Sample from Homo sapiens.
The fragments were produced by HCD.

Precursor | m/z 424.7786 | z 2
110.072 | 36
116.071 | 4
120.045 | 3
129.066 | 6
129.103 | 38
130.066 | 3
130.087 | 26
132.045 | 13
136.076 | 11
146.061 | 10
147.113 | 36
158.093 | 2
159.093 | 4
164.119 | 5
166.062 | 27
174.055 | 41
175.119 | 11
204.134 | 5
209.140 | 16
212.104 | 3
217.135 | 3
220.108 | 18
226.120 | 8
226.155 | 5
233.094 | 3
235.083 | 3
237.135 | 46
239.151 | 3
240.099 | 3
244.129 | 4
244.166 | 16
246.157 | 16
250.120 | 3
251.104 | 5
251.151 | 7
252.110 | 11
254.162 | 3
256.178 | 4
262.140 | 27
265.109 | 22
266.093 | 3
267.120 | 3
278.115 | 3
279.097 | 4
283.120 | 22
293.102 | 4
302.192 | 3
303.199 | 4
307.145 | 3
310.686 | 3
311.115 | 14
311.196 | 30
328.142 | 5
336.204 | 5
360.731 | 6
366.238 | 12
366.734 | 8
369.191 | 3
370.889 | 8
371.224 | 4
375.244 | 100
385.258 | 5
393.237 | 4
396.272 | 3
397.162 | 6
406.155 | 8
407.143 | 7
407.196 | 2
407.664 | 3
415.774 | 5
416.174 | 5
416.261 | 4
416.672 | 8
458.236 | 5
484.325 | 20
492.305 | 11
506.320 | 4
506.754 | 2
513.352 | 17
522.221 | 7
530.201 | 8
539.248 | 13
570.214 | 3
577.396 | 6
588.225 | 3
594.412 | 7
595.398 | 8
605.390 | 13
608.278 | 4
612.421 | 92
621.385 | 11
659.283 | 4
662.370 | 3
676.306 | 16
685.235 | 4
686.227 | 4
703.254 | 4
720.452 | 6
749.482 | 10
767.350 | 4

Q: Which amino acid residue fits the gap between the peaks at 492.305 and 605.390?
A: Here the gap is 113.085, a match for leucine or isoleucine (L/I) with its residue mass of 113.084.

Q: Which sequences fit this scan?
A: VHVRIPK (0.99)

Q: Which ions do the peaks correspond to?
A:
110.072: immonium H
129.103: y1-H2O+
130.087: y1-NH3+
147.113: y1+
209.140: a2+
226.155: y2-H2O+
237.135: b2+
244.166: y2+
256.178: int(VR)
303.199: b5++
336.204: b3+
366.734: y6-NH3++
375.244: y6++
393.237: int(HVR)
415.774: prec-H2O++
416.261: prec-NH3++
492.305: b4+
506.320: int(HVRI)
513.352: y4+
577.396: a5+
595.398: y5-NH3+
605.390: b5+
612.421: y5+
749.482: y6+

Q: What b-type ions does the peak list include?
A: b2, b3, b4 and b5.